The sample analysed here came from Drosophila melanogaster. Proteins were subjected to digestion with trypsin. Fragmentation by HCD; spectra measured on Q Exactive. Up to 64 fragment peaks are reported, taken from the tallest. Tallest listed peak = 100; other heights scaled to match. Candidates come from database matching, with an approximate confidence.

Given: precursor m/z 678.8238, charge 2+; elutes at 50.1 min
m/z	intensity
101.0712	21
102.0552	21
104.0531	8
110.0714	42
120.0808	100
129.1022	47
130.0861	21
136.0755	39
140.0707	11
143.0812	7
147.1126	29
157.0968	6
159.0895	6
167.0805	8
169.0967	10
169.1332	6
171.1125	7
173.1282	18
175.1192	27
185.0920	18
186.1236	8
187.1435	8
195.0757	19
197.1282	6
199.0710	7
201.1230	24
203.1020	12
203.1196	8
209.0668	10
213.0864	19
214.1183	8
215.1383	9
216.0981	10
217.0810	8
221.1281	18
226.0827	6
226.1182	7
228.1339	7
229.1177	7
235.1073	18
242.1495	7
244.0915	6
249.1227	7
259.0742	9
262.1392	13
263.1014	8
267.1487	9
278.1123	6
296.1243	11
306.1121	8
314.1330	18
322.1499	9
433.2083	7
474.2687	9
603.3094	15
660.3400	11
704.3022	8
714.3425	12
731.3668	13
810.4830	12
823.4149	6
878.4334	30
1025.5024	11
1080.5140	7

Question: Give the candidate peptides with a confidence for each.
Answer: ETTFFQNNLDK (99%)

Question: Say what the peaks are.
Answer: 101.0712 = immonium Q, 102.0552 = a1, 120.0808 = immonium F, 129.1022 = y1-H2O, 130.0861 = y1-NH3, 147.1126 = y1, 203.1020 = a2, 213.0864 = b2-H2O, 262.1392 = y2, 314.1330 = b3-H2O, 603.3094 = y5, 714.3425 = y6-NH3, 731.3668 = y6, 878.4334 = y7, 1025.5024 = y8